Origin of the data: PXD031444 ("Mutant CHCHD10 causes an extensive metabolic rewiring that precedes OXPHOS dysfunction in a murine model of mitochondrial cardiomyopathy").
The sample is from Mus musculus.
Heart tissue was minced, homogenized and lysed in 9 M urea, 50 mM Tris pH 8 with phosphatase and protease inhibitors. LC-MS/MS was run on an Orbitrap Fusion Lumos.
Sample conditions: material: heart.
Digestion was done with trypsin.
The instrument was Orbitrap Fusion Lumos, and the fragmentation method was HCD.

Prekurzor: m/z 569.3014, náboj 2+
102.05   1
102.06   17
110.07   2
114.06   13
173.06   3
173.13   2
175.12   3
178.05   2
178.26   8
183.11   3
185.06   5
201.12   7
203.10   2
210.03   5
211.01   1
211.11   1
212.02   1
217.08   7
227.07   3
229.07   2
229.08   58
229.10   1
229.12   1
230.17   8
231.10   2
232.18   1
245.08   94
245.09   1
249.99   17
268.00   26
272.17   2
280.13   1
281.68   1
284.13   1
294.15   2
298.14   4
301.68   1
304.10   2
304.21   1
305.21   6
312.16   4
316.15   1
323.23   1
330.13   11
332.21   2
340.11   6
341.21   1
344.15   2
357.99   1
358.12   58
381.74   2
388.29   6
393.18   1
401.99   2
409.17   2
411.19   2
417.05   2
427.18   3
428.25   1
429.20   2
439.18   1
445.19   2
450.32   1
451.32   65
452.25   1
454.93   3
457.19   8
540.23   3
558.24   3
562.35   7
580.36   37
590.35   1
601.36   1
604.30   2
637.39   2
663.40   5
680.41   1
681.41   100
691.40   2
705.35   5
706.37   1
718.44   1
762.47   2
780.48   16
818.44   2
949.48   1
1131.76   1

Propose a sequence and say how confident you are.
* (ac)-ADEVTEK(tmtpro) | near certain

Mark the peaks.
ion	m/z
y1	451.32
y2	580.36
y3	681.41
y4	780.48
b1	114.06
b2	229.08
b3	358.12
b4	457.19
b5	558.24
y2-H2O	562.35
y3-H2O	663.40
y4-H2O	762.47
y4-H2O++	381.74
b3-H2O	340.11
b4-H2O	439.18
b5-H2O	540.23
a3	330.13
a4	429.20
VT-CO internal	173.13
VT-H2O internal	183.11
VT internal	201.12
TE-CO internal	203.10
EV-H2O internal	211.11
DE-CO internal	217.08
DE-H2O internal	227.07
EV internal	229.12
TE internal	231.10
DE internal	245.08
DEV internal	344.15
DEVT internal	445.19
imm E	102.06
tag ion	305.21

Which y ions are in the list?
y1, y2, y3 and y4.

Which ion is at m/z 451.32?
What appears at m/z 451.32 is y1, namely the last residue (K), charge 1+.